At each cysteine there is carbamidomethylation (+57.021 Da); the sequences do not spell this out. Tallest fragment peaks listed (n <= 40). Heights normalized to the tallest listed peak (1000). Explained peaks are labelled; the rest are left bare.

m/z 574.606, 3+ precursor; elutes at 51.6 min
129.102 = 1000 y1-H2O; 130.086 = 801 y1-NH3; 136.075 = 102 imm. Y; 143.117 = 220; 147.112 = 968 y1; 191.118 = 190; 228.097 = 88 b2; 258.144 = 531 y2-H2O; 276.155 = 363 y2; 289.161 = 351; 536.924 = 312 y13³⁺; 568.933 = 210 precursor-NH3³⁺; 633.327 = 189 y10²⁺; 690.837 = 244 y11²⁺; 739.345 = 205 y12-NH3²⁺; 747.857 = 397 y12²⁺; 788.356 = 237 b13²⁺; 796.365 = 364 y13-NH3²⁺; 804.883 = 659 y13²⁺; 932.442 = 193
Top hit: (+42.01)-ANNDQKRDEGYIEK (0.90)
PTMs: acetylation on the N-terminus; Elemental formula: C71H112N22O28; Calculated monoisotopic mass: 1720.8016 Da; Protein: Small ribosomal subunit protein uS5 (rpsE, Q88QL8); Taxon: Pseudomonas putida; Stretches of unproven order: Q5-I12

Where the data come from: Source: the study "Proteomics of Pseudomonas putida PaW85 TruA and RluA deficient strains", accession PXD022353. Taxon: Pseudomonas putida KT2440. Conditions of this sample: strain: PaW85 (KT2440 isogenic); material: whole cells; genotype: wild type; medium: M9 glucose + casamino acids; time: mid-log phase. Protease: trypsin. The instrument in this experiment was LTQ Orbitrap XL.